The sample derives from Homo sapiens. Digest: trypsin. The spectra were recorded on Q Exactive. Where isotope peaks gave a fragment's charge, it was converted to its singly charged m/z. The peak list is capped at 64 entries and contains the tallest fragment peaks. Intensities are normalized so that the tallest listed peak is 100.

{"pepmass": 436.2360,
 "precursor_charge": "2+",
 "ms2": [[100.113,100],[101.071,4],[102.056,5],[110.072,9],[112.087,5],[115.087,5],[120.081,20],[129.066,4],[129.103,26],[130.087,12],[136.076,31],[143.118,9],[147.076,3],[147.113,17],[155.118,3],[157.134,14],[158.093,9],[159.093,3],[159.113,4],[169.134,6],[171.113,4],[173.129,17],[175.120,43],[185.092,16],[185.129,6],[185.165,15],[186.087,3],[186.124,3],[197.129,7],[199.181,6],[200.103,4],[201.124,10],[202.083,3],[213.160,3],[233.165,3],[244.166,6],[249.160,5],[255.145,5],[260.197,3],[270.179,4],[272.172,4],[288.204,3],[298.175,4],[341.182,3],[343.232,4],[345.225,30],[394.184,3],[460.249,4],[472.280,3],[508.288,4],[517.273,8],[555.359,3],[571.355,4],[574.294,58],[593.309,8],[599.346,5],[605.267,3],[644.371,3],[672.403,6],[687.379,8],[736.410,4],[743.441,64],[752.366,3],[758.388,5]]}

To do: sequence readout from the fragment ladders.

The neutral mass of the precursor (m/z 436.2360, 2+) is 870.457 Da.

y series, C-terminal end first, starting from the mass of water plus a proton (19.018):
y1 175.120: +156.102 = R
y2 288.204: +113.084 = L/I
y3 345.225: +57.021 = G
y4 460.249: +115.024 = D
y5 517.273: +57.024 = G
y6 574.294: +57.021 = G
y7 687.379: +113.085 = L/I
Last y -> MH+ (whole peptide): 184.09 = a gap that could be P + S

b ladder from the N-terminus, baseline proton = 1.007:
b2 185.092: +184.085 = a gap that could be P + S
b3 298.175: +113.083 = L/I

Sequence with mass gaps: [184.085]LGGDGLR. L is written for L/I.

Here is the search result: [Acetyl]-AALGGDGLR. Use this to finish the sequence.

184.085 = [Acetyl]-AA (calculated 184.085)
Whole peptide: calculated 870.456 Da, measured 870.457.

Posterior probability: 0.99
Marked peaks: immonium R-NH3 (112.087), y1-NH3 (158.093), y1 (175.120), b2 (185.092), a3 (270.179), y2 (288.204), b3 (298.175), y3 (345.225), y4 (460.249), y5 (517.273), y6 (574.294), y7 (687.379)